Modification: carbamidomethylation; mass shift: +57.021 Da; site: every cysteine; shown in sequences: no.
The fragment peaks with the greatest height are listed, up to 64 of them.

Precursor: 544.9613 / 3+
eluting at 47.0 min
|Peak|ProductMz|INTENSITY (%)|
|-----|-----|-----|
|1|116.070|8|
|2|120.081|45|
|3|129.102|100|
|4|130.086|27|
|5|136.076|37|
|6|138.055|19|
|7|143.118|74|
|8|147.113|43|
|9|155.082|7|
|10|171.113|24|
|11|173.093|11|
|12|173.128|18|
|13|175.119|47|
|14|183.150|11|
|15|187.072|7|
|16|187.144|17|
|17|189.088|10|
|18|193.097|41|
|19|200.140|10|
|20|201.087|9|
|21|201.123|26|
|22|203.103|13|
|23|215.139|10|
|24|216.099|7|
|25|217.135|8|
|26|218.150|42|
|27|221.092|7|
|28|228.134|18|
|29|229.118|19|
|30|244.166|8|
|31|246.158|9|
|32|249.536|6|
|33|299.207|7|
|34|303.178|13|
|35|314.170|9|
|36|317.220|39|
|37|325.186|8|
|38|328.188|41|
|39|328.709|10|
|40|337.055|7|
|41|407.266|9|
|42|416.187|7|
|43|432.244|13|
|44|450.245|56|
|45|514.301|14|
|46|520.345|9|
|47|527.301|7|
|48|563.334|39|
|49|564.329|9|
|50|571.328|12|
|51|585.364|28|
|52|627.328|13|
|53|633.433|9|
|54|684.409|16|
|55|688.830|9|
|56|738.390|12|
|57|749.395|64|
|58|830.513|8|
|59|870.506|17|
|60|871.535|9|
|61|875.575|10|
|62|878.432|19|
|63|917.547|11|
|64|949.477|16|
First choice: GLKQSGLAEGEIFQR
Probability correct: 99%
Lower-ranked matches: none
PTMs: none
Chemical formula: C71H117N21O23
Calculated mass: 1631.8631 Da
Precursor mass error: -0.6 ppm
Share of listed intensity explained: 35%
Observed mass: 1631.862 Da
Residues whose order the peaks leave open: G1-L2, Q4-S5, G10-E11
What each peak is: y1 175.119 | y2 303.178 | y3 450.245 | y4 563.334 | y6 749.395 | y7 878.432 | y8 949.477 | b2 171.113 | b3 299.207 | b5 514.301 | b6 571.328 | b7 684.409 | a2 143.118 | internal-LAE 314.170 | imm. F 120.081

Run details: Enzyme used for proteolysis: trypsin. Instrument and fragmentation method: Q Exactive, HCD.